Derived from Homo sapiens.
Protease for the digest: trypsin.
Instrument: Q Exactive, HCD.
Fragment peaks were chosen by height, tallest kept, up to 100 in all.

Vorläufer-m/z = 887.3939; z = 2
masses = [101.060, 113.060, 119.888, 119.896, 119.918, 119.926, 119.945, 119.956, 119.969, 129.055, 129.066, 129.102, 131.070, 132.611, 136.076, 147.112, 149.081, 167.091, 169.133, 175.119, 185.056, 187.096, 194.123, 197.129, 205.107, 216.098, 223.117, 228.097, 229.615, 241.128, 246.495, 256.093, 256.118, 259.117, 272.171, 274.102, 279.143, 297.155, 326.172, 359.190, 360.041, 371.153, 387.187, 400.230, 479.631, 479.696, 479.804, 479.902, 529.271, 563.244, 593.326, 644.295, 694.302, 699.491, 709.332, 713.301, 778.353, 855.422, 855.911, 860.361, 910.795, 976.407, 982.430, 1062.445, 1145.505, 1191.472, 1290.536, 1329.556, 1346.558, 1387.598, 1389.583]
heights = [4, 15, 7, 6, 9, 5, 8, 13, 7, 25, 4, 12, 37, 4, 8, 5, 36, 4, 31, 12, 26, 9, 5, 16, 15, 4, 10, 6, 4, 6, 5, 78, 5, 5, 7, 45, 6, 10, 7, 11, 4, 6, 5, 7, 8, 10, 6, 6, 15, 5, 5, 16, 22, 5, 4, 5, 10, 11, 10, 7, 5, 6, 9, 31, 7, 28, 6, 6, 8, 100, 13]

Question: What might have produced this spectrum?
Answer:
#1 DSAIPVESDTDDEGAPR: firm

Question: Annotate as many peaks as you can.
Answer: 175.119 y1 | 272.171 y2 | 400.230 y4 | 529.271 y5 | 644.295 y6 | 860.361 y8 | 1062.445 y10 | 1191.472 y11 | 1290.536 y12 | 1387.598 y13 | 694.302 y13 2+ | 274.102 b3 | 387.187 b4 | 479.696 y9-NH3 2+ | 185.056 b2-H2O | 256.093 b3-H2O | 359.190 a4 | 129.066 internal GA | 169.133 internal PV-CO | 197.129 internal PV | 326.172 internal PVE

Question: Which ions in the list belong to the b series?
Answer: b3 and b4.